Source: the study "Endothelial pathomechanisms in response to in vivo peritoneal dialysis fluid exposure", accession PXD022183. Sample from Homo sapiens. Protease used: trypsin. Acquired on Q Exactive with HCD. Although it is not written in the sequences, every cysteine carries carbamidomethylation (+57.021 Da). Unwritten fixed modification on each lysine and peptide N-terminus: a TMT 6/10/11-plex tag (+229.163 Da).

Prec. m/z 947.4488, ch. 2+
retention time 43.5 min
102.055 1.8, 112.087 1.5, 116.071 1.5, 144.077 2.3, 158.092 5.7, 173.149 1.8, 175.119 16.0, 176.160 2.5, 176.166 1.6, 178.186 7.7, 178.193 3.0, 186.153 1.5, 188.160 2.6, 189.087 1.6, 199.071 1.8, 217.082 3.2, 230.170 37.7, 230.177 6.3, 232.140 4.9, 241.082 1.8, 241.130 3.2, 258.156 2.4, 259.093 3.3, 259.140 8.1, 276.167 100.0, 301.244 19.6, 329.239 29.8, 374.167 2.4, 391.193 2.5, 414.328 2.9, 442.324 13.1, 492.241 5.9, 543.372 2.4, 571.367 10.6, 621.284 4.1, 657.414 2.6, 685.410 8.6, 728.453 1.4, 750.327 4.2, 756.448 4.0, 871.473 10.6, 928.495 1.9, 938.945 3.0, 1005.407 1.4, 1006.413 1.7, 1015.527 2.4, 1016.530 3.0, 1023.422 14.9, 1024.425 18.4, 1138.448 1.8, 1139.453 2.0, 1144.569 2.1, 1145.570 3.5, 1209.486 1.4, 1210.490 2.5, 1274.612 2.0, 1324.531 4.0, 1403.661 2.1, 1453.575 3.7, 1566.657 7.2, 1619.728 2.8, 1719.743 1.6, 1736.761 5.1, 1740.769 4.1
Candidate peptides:
  VIENADGSEEETDTR: almost certain
Formula: C73[13C]4H125N20[15N]O34; Calculated mass: 1892.8802 Da; Mass error: +1.5 ppm; Cleavages seen: 14 of 14; Observed mass: 1892.883 Da
Peak identities: 175.119 -> y1; 276.167 -> y2; 391.193 -> y3; 492.241 -> y4; 621.284 -> y5; 750.327 -> y6; 1023.422 -> y9; 1138.448 -> y10; 1209.486 -> y11; 329.239 -> b1; 442.324 -> b2; 571.367 -> b3; 685.410 -> b4; 756.448 -> b5; 871.473 -> b6; 928.495 -> b7; 1015.527 -> b8; 1144.569 -> b9; 158.092 -> y1-NH3; 258.156 -> y2-H2O; 259.140 -> y2-NH3; 374.167 -> y3-NH3; 1005.407 -> y9-H2O; 301.244 -> a1; 414.328 -> a2; 543.372 -> a3; 657.414 -> a4; 728.453 -> a5; 189.087 -> int SE-CO; 199.071 -> int SE-H2O; 217.082 -> int SE; 241.082 -> int EE-H2O; 259.093 -> int EE; 102.055 -> immonium E; 112.087 -> immonium R-NH3; 230.170 -> tag ion; 1006.413 -> y9-H2O isotope; 1016.530 -> b8 isotope; 1024.425 -> y9 isotope; 1139.453 -> y10 isotope